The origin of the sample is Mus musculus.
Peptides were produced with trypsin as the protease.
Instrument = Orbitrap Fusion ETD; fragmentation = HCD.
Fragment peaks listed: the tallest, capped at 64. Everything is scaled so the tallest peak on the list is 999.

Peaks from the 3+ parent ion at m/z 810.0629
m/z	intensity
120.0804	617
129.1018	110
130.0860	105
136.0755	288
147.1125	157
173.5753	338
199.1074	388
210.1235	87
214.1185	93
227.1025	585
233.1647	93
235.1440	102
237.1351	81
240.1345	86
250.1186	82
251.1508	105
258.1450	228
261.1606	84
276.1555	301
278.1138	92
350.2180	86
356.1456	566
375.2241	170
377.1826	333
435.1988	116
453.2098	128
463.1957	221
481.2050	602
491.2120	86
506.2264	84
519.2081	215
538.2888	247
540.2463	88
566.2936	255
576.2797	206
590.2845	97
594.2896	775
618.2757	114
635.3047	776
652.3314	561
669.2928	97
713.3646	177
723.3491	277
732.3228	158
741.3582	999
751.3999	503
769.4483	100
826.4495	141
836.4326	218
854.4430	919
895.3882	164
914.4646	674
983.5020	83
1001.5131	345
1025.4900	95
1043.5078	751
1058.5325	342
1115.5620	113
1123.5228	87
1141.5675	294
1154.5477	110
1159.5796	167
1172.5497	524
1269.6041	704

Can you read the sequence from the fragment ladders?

The precursor ion at m/z 810.0629 carries charge 3+, so its neutral mass is 2427.167 Da.

y ions read from the C-terminal end; the starting point is water plus a proton (19.018):
y1 147.1125: +128.0947 = K
y2 276.1555: +129.0430 = E
y3 375.2241: +99.0686 = V
y4 538.2888: +163.0647 = Y
y5 652.3314: +114.0426 = N
y6 751.3999: +99.0685 = V
y7 914.4646: +163.0647 = Y
y8 1043.5078: +129.0432 = E
y9 1172.5497: +129.0419 = E
y10 1269.6041: +97.0544 = P
From the end of the y ladder to the whole peptide (MH+): 1158.57 = a stretch of undetermined residues

Reading the b ions from the N-terminus, with a proton (1.007) as the start:
b 481.2050: +480.1977 = a stretch of undetermined residues
b 594.2896: +113.0846 = L/I
b 741.3582: +147.0686 = F
b 854.4430: +113.0848 = L/I
b 1001.5131: +147.0701 = F
b 1058.5325: +57.0194 = G
b 1159.5796: +101.0471 = T

Combined: {480.1977}LFLFGTPEEYVNYVEK. These steps give only the mass of each gap. Mass does not tell L from I, so L stands for either.

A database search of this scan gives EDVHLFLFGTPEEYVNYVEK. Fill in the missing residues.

The gap of 480.1977 is EDVH, calculated 480.197.
Whole peptide: calculated 2427.163 Da, measured 2427.167.

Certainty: high
Assigned peaks: F immonium (120.08); y1-H2O+ (129.10); y1-NH3+ (130.09); Y immonium (136.08); y1+ (147.11); int TP (199.11); int VN (214.12); int PE (227.10); int LF-CO (233.16); int VH (237.14); int NY-CO (250.12); int HL (251.15); y2-H2O+ (258.15); int LF (261.16); y2+ (276.16); int NY (278.11); int VHL (350.22); int PEE (356.15); y3+ (375.22); int YVN (377.18); a4+ (453.21); b4-H2O+ (463.20); b4+ (481.21); int EYVN (506.23); int PEEY (519.21); y4+ (538.29); int YVNY (540.25); a5+ (566.29); b5-H2O+ (576.28); b5+ (594.29); int PEEYV (618.28); y10++ (635.30); y5+ (652.33); a6+ (713.36); b6-H2O+ (723.35); int PEEYVN (732.32); b6+ (741.36); y6+ (751.40); a7+ (826.45); b7-H2O+ (836.43); b7+ (854.44); y7+ (914.46); b8-H2O+ (983.50); b8+ (1001.51); y8-H2O+ (1025.49); y8+ (1043.51); b9+ (1058.53); b10-H2O+ (1141.57); y9-H2O+ (1154.55); b10+ (1159.58); y9+ (1172.55); y10+ (1269.60)